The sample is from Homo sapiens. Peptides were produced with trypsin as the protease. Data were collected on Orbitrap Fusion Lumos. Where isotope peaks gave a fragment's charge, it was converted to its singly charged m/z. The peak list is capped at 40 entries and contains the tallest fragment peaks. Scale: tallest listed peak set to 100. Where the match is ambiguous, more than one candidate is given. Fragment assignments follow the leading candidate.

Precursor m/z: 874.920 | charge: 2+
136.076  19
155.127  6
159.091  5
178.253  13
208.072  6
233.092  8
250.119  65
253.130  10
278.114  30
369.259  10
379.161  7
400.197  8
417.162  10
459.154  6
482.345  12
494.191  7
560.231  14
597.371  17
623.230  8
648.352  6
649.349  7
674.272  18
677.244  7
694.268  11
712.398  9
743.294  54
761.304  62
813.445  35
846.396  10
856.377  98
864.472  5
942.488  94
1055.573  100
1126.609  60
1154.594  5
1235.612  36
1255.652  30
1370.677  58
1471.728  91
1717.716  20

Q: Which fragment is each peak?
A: 155.13 -> y1 +K[Label:13C(6)15N(2)], 369.26 -> y3 +TI, 482.35 -> y4 +L, 597.37 -> y5 +D, 712.40 -> y6 +D, 813.45 -> y7 +T, 942.49 -> y8 +E, 1055.57 -> y9 +I, 1126.61 -> y10 +A, 1255.65 -> y11 +E, 1370.68 -> y12 +D, 1471.73 -> y13 +T, 278.11 -> b2 +NY, 379.16 -> b3 +T, 494.19 -> b4 +D, 623.23 -> b5 +E, 694.27 -> b6 +A, 677.24 -> b6-NH3, 250.12 -> a2, 417.16 -> TDEA internal, 136.08 -> Y immonium

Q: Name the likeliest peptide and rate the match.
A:
1) NYTDEAIETDDLTIK[Label:13C(6)15N(2)] | firm, 99%

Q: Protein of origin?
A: Proteasome subunit alpha type-7 (PSMA7, O14818), residues 175 to 189.

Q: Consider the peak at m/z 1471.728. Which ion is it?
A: Ion: y13. m/z: 1471.728. Corresponds to the last 13 residues (TDEAIETDDLTIK), charge 1+.